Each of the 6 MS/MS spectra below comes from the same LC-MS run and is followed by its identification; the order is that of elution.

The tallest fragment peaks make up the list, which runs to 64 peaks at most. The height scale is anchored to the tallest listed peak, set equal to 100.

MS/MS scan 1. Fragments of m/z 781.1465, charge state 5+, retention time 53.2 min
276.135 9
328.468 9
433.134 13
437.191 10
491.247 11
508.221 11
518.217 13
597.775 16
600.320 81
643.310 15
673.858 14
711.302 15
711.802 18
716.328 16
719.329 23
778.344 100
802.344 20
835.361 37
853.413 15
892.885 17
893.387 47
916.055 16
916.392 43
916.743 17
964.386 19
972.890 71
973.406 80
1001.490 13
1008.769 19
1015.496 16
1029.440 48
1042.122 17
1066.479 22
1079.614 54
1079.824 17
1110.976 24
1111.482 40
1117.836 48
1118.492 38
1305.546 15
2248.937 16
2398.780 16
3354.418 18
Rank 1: FAGNYDLVYLHC[Carbamidomethyl]EVYLC[Carbamidomethyl]DTMNEKC[Carbamidomethyl]KPTC[Carbamidomethyl]SGTR
Match probability: 0.90
Chemical formula: C166H253N45O54S5 | Mass error: -2.0 ppm | Bond coverage: 11 of 31 | Order not fixed by the main ion series: F1-G3, N4-L10, H11-V14, T19-M20, N21-E22, C24-K25, P26-R32
Identified fragments: 276.135 (b3), 491.247 (int. YDLV), 597.775 (y10^2), 719.329 (y12^2), 778.344 (y7), 835.361 (y14^2), 892.885 (y15^2), 916.055 (y22^3), 916.392 (y22^3 iso1), 964.386 (y16-NH3^2), 972.890 (y16^2), 1029.440 (y17^2), 1042.122 (b25^3), 1066.479 (y9), 1110.976 (y18^2), 1111.482 (y18^2 iso1)

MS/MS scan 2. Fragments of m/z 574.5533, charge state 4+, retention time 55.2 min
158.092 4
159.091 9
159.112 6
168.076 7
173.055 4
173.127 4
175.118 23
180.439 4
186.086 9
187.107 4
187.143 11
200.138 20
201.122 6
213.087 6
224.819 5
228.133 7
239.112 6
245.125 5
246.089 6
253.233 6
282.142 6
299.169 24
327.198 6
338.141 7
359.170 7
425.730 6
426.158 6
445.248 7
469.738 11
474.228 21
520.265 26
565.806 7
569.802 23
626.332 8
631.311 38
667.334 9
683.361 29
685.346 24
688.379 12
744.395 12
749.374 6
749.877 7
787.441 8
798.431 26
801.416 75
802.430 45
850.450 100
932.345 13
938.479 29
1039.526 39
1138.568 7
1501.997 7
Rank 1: IKPDGSSLMNIVTHGIGENGVR selected as M+1
Match probability: 0.90
Chemical formula: C97H164N30O32S | Bond coverage: 11 of 21 | Order not fixed by the main ion series: I1-S7, N10-I11, G17-E18, N19-V21
Identified fragments: 158.092 (y1-NH3), 173.055 (int. DG), 173.127 (int. SL-CO), 175.118 (y1), 200.138 (int. NI-CO), 201.122 (int. SL), 213.087 (int. PD), 228.133 (int. NI), 239.112 (int. TH), 246.089 (int. MN), 327.198 (int. NIV), 359.170 (int. LMN), 445.248 (y4), 469.738 (y9^2), 520.265 (y10^2), 569.802 (y11^2), 631.311 (y6), 667.334 (b7-H2O), 683.361 (y13^2), 685.346 (b7), 744.395 (y7), 798.431 (b8), 801.416 (y8), 938.479 (y9), 1039.526 (y10)

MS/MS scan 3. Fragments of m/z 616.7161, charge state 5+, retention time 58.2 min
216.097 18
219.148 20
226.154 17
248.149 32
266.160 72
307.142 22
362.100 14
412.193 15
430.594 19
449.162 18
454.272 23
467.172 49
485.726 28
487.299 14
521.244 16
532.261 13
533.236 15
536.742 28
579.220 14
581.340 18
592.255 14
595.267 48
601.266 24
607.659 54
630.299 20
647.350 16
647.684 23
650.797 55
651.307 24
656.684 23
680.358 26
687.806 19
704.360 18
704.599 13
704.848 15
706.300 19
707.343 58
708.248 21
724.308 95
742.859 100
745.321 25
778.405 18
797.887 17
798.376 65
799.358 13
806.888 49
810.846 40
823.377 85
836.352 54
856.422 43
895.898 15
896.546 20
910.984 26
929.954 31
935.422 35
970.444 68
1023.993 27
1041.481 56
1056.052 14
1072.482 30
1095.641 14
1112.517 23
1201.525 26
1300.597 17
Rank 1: HKPKATKEQLKAVMDDFAAFVEKC[Carbamidomethyl]C[Carbamidomethyl]K
Match probability: 0.99
Chemical formula: C135H219N37O39S3 | Mass error: -0.4 ppm | Bond coverage: 16 of 25 | Order not fixed by the main ion series: H1-K2, P3-L10, C25-K26
Identified fragments: 226.154 (int. KP), 248.149 (b2-H2O), 266.160 (b2), 307.142 (y2), 362.100 (int. MDD), 412.193 (y6^2), 430.594 (b11^3), 449.162 (y3-H2O), 454.272 (b12^3), 467.172 (y3), 485.726 (y7^2), 487.299 (b13^3), 521.244 (y8^2), 581.340 (b10^2), 595.267 (y4), 607.659 (b16^3), 630.299 (y10^2), 656.684 (b17^3), 680.358 (b18^3), 687.806 (y11^2), 706.300 (y5-H2O), 724.308 (y5), 745.321 (y12^2), 810.846 (y13^2), 823.377 (y6), 895.898 (y15^2), 910.984 (b16^2), 970.444 (y7), 1041.481 (y8), 1112.517 (y9)

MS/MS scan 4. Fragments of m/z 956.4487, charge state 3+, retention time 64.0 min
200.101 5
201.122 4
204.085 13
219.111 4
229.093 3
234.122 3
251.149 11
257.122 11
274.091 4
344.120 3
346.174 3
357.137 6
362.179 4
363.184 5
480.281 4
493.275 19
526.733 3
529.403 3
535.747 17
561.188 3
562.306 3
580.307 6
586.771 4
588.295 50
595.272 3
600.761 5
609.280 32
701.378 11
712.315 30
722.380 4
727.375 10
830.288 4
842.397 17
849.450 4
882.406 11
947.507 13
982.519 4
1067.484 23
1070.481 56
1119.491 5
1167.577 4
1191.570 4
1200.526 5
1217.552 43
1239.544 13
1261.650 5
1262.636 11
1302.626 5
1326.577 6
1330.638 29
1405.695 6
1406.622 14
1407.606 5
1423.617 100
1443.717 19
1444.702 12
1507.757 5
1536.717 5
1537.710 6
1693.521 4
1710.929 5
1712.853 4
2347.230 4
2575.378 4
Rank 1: HLEISFDNNFLIPSGDGQC[Carbamidomethyl]QNSFVK selected as M+1
Match probability: 0.90
Chemical formula: C126H188N34O41S | Bond coverage: 15 of 24 | Order not fixed by the main ion series: H1-L2, E3-I4, G15-D16, G17-Q18, Q20-N21, S22-K25
Identified fragments: 201.122 (int. IS), 229.093 (int. NN), 251.149 (b2), 344.120 (int. DNN), 357.137 (int. PSGD), 362.179 (b3-H2O), 480.281 (y4), 493.275 (b4), 526.733 (b9-H2O^2), 535.747 (b9^2), 562.306 (b5-H2O), 580.307 (b5), 600.761 (b10-NH3^2), 609.280 (b10^2), 712.315 (y13^2), 722.380 (y6), 727.375 (b6), 842.397 (b7), 882.406 (y7), 1067.484 (y9), 1070.481 (b9), 1200.526 (b10-NH3), 1217.552 (b10), 1239.544 (y11), 1326.577 (y12), 1330.638 (b11), 1423.617 (y13), 1443.717 (b12), 1536.717 (y14), 1537.710 (y14 iso1)

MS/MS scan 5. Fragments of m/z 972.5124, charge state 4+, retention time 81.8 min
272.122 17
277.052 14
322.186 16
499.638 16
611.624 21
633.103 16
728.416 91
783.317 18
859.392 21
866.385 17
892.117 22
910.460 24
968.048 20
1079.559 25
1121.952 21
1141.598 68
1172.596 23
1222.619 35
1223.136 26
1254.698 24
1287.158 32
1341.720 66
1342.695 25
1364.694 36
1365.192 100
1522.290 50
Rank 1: TSTASGLLLWQGVEVGEAGQGKDFISLGLQDGHLVFR selected as M+1
Match probability: 0.90
Chemical formula: C174H273N47O54 | Bond coverage: 9 of 36 | Order not fixed by the main ion series: T1-Q11, G12-V15, G16-E17, A18-I25, G28-Q30, G32-V35, F36-R37
Identified fragments: 272.122 (b3-H2O), 322.186 (y2), 728.416 (y6), 1079.559 (y20^2), 1141.598 (y10), 1172.596 (y22^2), 1254.698 (y11), 1341.720 (y12), 1364.694 (y26^2), 1365.192 (y26^2 iso1), 1522.290 (b30^2)

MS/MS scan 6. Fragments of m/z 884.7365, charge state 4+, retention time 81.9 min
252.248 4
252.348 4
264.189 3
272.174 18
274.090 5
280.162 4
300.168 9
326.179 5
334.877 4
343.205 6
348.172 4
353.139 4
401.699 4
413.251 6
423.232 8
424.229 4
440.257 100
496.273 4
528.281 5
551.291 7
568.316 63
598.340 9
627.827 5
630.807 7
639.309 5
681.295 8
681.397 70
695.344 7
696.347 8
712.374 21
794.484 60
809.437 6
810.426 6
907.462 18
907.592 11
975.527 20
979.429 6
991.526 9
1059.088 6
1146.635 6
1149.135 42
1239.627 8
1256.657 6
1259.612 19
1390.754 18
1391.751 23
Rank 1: WLLNGQPLSMVPPDPHHLLPDGTLLLLQPPAR
Match probability: 0.90
Chemical formula: C164H259N43O42S | Mass error: -0.1 ppm | Bond coverage: 9 of 31 | Order not fixed by the main ion series: W1-L2, N4-Q6, P7-V11, P12-L25, P30-R32
Identified fragments: 272.174 (a2), 300.168 (b2), 326.179 (y3-NH3), 343.205 (y3), 413.251 (b3), 423.232 (y4-NH3), 440.257 (y4), 528.281 (int. PLSMV), 551.291 (y5-NH3), 568.316 (y5), 598.340 (int. PHHLL), 681.397 (y6), 695.344 (b6-NH3), 712.374 (b6), 794.484 (y7), 991.526 (b9-H2O), 1149.135 (y21^2)

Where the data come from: The sample derives from Homo sapiens. Conditions of this sample: material: urine; method: MStern blot, Q Exactive, 75 min gradient, DDA. Protease for the digest: trypsin. The technique used to fragment the peptides was HCD.